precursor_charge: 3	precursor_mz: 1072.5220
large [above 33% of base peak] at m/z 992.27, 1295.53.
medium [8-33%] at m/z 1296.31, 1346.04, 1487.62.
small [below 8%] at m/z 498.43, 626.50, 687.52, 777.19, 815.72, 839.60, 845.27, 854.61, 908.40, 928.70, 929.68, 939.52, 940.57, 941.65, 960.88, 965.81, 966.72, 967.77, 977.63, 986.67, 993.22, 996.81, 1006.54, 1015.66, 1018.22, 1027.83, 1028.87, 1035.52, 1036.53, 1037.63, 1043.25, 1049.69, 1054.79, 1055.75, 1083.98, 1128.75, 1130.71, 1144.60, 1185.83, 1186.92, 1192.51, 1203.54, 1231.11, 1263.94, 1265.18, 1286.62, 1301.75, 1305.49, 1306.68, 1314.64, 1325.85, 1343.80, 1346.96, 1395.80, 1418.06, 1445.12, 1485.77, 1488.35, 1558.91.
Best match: IQPSVTPSPAAPPSTDQ(deam)LMMEKMMGSAGLNK
Conf.: leaning, 75%
Alternatives: something unlisted (doubtful, 25%)
Measured neutral mass: 3214.544 Da
Peaks accounted for: 626.50 [b6]; 992.27 [y29(3+)]; 1035.52 [y19(2+)]; 1049.69 [b11]; 1083.98 [y20(2+)]; 1203.54 [y23(2+)]; 1286.62 [y25-18(2+)]; 1295.53 [y25(2+)]; 1346.04 [y26(2+)]; 1395.80 [y27(2+)]; 1487.62 [y29(2+)]

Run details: Organism: Bacillus subtilis subsp. subtilis str. 168. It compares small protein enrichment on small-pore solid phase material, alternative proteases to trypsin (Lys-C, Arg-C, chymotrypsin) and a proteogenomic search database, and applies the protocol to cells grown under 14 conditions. Sample conditions: strain: 168 trp+; material: cells (intracellular proteins); extract: Arg-C digest; method: LTQ Orbitrap Elite, CID. Peptides were generated by digestion with trypsin. The data were collected using CID fragmentation. Expect fragment mass errors of up to 0.5 m/z.